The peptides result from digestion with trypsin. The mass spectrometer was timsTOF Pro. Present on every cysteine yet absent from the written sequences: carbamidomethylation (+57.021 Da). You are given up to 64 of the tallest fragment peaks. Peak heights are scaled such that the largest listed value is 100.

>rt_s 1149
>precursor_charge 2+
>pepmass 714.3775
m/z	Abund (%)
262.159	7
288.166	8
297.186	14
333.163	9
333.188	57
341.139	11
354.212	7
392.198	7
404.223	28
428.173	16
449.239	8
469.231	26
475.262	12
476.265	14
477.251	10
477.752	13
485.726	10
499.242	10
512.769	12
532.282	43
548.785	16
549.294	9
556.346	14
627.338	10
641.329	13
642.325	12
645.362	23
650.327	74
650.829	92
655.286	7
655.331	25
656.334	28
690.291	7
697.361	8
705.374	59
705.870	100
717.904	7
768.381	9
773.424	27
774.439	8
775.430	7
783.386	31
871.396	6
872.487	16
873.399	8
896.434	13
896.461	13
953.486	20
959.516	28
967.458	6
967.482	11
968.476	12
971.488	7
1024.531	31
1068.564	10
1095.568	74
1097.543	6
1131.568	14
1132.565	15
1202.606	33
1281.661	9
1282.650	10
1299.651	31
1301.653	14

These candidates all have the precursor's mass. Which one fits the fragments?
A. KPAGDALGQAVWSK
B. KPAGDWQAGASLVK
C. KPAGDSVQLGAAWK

Option C: KPAGDSVQLGAAWK. b and y ions with a match: 10 for A, 13 for B and 25 for C.

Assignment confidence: 99%
Fragment annotation: 333.188 -> y2 | 404.223 -> y3 | 475.262 -> y4 | 532.282 -> y5 | 645.362 -> y6 | 773.424 -> y7 | 872.487 -> y8 | 959.516 -> y9 | 1131.568 -> y11 | 1202.606 -> y12 | 1299.651 -> y13 | 650.327 -> y13++ | 297.186 -> b3 | 354.212 -> b4 | 469.231 -> b5 | 655.331 -> b7 | 783.386 -> b8 | 392.198 -> b8++ | 896.461 -> b9 | 953.486 -> b10 | 477.251 -> b10++ | 1024.531 -> b11 | 512.769 -> b11++ | 1095.568 -> b12 | 1281.661 -> b13 | 641.329 -> b13++ | 1282.650 -> y13-NH3 | 627.338 -> a7 | 705.374 -> parent-H2O++ | 705.870 -> parent-NH3++ | 341.139 -> int(PAGD) | 428.173 -> int(PAGDS) | 650.829 -> y13++ M+1 | 1132.565 -> y11 M+1